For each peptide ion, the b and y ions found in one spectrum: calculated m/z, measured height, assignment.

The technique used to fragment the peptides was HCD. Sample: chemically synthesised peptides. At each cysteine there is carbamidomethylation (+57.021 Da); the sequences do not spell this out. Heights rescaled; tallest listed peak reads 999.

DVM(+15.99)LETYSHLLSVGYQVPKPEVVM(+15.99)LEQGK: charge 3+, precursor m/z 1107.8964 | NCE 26
332.193	400	y3
362.138	799	b3
475.222	200	b4
685.871	999	y12++
909.477	400	y16++
976.477	400	b17++
1002.527	200	y18++
1059.069	400	y19++
1115.611	400	y20++
1145.587	799	y10
1184.141	400	y21++
1227.657	400	y22++
1309.188	400	y23++
1318.635	400	b11
1359.712	599	y24++
1370.735	999	y12
1480.776	200	y26++
1504.735	200	b13
1951.947	200	b17

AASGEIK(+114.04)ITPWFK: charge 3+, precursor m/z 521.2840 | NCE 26
143.081	350	b2
147.113	60	y1
230.114	40	b3
289.160	90	y4++
294.181	90	y2
339.684	80	y5++
386.203	40	b7++
396.226	10	y6++
416.178	70	b5
442.745	10	b8++
480.261	60	y3
493.269	40	b9++
517.295	160	y7++
529.262	90	b6
573.837	170	y8++
577.313	829	y4
638.358	30	y9++
666.869	130	y10++
678.361	509	y5
710.385	999	y11++
745.904	230	y12++
771.400	140	b7
791.445	410	y6
884.484	60	b8
985.531	20	b9
1033.583	110	y7
1146.667	20	y8

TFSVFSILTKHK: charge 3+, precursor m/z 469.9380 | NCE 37
147.113	210	y1
249.123	370	b2
257.161	10	y4++
284.172	999	y2
313.703	40	y5++
336.155	80	b3
370.245	70	y6++
412.267	260	y3
413.761	120	y7++
435.224	20	b4
487.295	230	y8++
513.314	599	y4
536.829	50	y9++
580.345	70	y10++
626.398	769	y5
739.482	290	y6
826.515	619	y7
973.583	450	y8
1072.651	20	y9
1159.683	10	y10

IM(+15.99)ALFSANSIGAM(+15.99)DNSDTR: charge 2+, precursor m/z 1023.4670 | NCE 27
175.119	60	y1
261.127	420	b2
276.167	270	y2
332.164	959	b3
445.248	350	b4
478.226	90	y4
707.295	130	y6
750.385	70	b7
854.331	150	y7
925.368	160	y8
951.460	70	b9
982.389	999	y9
1064.544	70	b10
1095.474	250	y10
1182.505	380	y11
1296.548	440	y12
1367.586	350	y13
1454.618	589	y14
1601.686	509	y15
1714.770	130	y16

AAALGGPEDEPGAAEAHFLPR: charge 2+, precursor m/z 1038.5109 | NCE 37
143.081	140	b2
175.119	70	y1
214.119	230	b3
272.172	210	y2
385.256	140	y3
532.324	90	y4
583.309	60	y11++
669.383	120	y5
740.420	210	y6
869.463	50	y7
940.500	140	y8
1011.537	70	y9
1068.558	140	y10
1165.611	999	y11
1294.654	220	y12
1409.681	80	y13
1635.776	100	y15
1692.798	40	y16
1749.819	100	y17

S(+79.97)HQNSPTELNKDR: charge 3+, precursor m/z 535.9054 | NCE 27
175.119	440	y1
209.624	20	y3++
266.646	130	y4++
290.146	120	y2
305.065	320	b2
317.603	40	b5++
323.188	360	y5++
366.129	20	b6++
387.709	120	y6++
416.653	30	b7++
418.241	260	y3
433.123	100	b3
438.233	30	y7++
481.174	40	b8++
486.759	549	y8++
532.284	999	y4
547.166	80	b4
587.297	539	y10++
634.198	200	b5
645.368	539	y5
651.326	529	y11++
716.299	160	b12++
774.410	350	y6
832.299	30	b7
875.458	170	y7
961.341	100	b8
972.511	100	y8
1074.425	20	b9

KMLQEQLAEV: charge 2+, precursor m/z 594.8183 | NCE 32
118.086	514	y1
247.129	191	y2
260.143	59	b2
315.668	73	b5++
318.166	73	y3
373.227	88	b3
379.697	206	b6++
436.239	147	b7++
501.285	191	b4
630.328	279	b5
758.387	999	b6
871.471	793	b7
942.508	823	b8
1071.550	309	b9

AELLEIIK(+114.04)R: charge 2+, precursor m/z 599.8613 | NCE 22
175.119	130	y1
201.087	280	b2
314.171	579	b3
417.257	320	y2
427.255	310	b4
443.279	110	y6++
499.821	460	y7++
530.341	639	y3
556.298	350	b5
564.343	40	y8++
643.425	609	y4
669.382	330	b6
772.468	999	y5
782.466	120	b7
885.552	480	y6
998.636	160	y7
1024.604	90	b8

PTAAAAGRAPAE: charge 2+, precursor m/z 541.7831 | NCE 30
148.060	40	y1
199.108	480	b2
270.145	350	b3
316.150	130	y3
341.182	340	b4
387.187	30	y4
407.214	20	y9++
412.219	180	b5
468.257	90	b11++
483.256	70	b6
543.289	30	y5
600.310	380	y6
671.347	699	y7
696.379	40	b8
742.384	779	y8
767.416	70	b9
813.421	599	y9
884.458	999	y10
935.506	30	b11
985.506	420	y11

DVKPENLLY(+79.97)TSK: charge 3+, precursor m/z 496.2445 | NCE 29
147.113	70	y1
215.103	90	b2
234.145	90	y2
335.193	150	y3
342.172	30	b6++
343.198	20	b3
346.157	90	y5++
398.714	10	b7++
402.699	30	y6++
569.293	90	b5
572.768	30	y9++
578.222	999	y4
636.815	230	y10++
683.336	420	b6
691.306	649	y5
796.420	190	b7
804.390	60	y6
918.433	20	y7
1144.529	10	y9

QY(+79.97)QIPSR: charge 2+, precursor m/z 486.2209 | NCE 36
175.119	210	y1
262.151	60	y2
359.204	999	y3
372.096	310	b2
472.288	160	y4
500.154	40	b3
600.346	140	y5
843.376	50	y6